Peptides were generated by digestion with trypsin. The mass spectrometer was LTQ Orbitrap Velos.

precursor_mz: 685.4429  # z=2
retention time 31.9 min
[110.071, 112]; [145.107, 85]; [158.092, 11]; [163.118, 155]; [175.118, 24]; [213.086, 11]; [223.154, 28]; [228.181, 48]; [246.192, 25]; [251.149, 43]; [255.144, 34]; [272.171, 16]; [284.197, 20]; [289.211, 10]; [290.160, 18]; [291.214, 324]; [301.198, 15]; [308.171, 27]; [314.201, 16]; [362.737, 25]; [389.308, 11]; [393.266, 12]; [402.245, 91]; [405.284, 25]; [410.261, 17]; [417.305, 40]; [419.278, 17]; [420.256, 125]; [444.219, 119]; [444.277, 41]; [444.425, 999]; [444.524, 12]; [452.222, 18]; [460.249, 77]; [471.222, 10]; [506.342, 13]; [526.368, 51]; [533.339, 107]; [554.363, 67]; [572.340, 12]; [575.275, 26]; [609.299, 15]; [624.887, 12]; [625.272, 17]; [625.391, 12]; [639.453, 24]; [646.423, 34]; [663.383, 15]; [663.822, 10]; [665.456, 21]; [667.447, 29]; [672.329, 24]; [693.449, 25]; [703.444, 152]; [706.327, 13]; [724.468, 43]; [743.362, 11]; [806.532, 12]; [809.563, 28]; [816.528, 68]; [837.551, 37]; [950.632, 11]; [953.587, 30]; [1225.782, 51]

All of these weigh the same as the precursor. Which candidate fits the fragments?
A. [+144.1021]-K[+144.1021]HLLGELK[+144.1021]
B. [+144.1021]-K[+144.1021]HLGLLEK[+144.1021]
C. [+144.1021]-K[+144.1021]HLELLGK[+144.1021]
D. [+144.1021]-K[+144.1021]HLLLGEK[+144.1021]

Select B ([+144.1021]-K[+144.1021]HLGLLEK[+144.1021]). Looking at matched b and y ions, we get 10 for A, 15 for B, 7 for C and 9 for D.

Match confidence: probable
Peak assignments: 291.214 -> y1, 420.256 -> y2, 533.339 -> y3, 646.423 -> y4, 703.444 -> y5, 816.528 -> y6, 953.587 -> y7, 417.305 -> b1, 554.363 -> b2, 667.447 -> b3, 724.468 -> b4, 362.737 -> b4(2+), 837.551 -> b5, 419.278 -> b5(2+), 950.632 -> b6, 402.245 -> y2-H2O, 389.308 -> a1, 526.368 -> a2, 639.453 -> a3, 284.197 -> int. LGL, 308.171 -> int. HLG, 110.071 -> imm(H), 145.107 -> tag ion